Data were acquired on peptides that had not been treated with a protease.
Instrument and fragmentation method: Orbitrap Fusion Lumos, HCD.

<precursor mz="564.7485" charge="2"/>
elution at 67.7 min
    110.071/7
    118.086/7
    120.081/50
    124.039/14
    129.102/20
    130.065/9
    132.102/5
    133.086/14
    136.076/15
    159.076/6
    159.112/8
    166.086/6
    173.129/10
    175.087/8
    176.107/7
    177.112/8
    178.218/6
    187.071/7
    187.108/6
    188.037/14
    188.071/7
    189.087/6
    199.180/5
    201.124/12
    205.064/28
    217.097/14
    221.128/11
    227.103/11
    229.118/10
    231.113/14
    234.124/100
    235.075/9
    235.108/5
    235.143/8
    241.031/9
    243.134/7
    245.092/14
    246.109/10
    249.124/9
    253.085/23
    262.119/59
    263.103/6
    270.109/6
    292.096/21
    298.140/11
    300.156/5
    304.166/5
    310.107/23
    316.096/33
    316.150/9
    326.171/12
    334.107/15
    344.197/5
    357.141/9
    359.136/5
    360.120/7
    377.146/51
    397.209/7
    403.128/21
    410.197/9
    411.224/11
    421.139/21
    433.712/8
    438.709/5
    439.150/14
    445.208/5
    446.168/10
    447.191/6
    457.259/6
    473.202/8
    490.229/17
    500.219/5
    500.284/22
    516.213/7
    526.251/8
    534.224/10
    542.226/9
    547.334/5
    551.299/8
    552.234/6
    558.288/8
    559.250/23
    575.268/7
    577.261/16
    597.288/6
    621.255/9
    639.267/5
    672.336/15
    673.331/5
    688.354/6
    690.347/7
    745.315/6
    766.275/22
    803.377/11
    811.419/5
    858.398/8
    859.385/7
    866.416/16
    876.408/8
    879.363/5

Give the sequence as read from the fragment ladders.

The precursor is at m/z 564.7485, its charge is 2+, and its neutral mass is 1127.482 Da.

y ladder, starting at 19.018 for water plus a proton, read from the C-terminus:
y2 253.085: +234.067 = a gap that fits C + M, or M(+15.99) + S (order open)
y3 310.107: +57.022 = G
y4 439.150: +129.043 = E
y5 552.234: +113.084 = L/I
y6 639.267: +87.033 = S
From the final y ion to the full peptide (MH+): 489.22 = a gap of unknown composition

b series read N-terminus first; origin at a proton (1.007):
b2 262.119: +261.112 = a gap that fits F + N (order open)
b3 377.146: +115.027 = D
b4 490.229: +113.083 = L/I
b5 577.261: +87.032 = S
b6 690.347: +113.086 = L/I
b(n) 876.408: +186.061 = a gap that fits W, or A + D, or E + G (order open)
(MH+ - H2O) less the final b ion: 234.07 = a gap that fits M(+15.99) + S (order open)

Result: [261.112]DLSLEG[234.067], incomplete where a mass is shown. Mass does not tell L from I, so L stands for either.

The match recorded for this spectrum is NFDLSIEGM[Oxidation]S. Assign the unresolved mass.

NF accounts for the 261.112 gap (calc. 261.111).
M[Oxidation]S accounts for the 234.067 gap (calc. 234.067).
The peptide's calculated mass is 1127.480 Da.

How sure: 99%
Identified fragments:
Imm-F 120.081
internal-EG-CO 159.076
internal-LS-CO 173.129
internal-EG 187.071
y2-CH4SO 189.087
internal-LS 201.124
internal-GM[Oxidation] 205.064
internal-DL 229.118
a2 234.124
y2-H2O 235.075
internal-FD-CO 235.108
internal-IE 243.134
b2-NH3 245.092
y3-CH4SO 246.109
y2 253.085
b2 262.119
internal-FD 263.103
y3-H2O 292.096
internal-DLS-H2O 298.140
internal-IEG 300.156
y3 310.107
internal-EGM[Oxidation]-H2O 316.096
internal-DLS 316.150
internal-EGM[Oxidation] 334.107
b3-H2O 359.136
b3-NH3 360.120
b3 377.146
y4-H2O 421.139
y4 439.150
internal-IEGM[Oxidation] 447.191
b4-NH3 473.202
b4 490.229
y5-H2O 534.224
y5 552.234
b5-H2O 559.250
y6-CH4SO 575.268
b5 577.261
y6-H2O 621.255
y6 639.267
b6-H2O 672.336
y7-CH4SO 688.354
b6 690.347
y8-CH4SO 803.377
b8-H2O 858.398
b8-NH3 859.385
b8 876.408